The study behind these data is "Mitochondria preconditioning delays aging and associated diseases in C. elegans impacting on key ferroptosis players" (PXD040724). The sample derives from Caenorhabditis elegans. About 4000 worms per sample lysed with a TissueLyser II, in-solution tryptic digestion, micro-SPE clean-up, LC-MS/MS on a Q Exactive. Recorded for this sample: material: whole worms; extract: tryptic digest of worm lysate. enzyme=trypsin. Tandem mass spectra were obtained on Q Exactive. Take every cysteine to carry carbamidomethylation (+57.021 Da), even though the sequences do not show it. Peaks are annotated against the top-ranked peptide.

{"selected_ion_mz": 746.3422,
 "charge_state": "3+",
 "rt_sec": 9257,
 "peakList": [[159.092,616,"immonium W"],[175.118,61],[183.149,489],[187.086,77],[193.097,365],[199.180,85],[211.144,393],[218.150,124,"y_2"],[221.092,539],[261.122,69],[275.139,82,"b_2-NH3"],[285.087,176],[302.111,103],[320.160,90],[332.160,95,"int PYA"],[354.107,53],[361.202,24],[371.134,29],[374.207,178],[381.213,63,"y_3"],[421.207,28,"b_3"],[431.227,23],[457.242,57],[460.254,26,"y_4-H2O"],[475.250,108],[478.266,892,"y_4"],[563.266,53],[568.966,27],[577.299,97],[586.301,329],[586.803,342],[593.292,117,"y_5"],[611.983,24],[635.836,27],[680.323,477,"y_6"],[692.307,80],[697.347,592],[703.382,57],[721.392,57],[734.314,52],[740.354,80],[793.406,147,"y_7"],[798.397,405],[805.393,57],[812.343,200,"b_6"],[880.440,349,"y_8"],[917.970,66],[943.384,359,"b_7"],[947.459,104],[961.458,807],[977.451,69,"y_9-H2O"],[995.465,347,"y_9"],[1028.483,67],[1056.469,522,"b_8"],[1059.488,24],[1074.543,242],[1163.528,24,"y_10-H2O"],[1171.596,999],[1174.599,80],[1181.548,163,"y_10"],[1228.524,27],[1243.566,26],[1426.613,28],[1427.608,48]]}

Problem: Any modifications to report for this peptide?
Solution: No.

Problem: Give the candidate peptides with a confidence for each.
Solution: KYEFEDMLWDSLSDPYAK [0.99]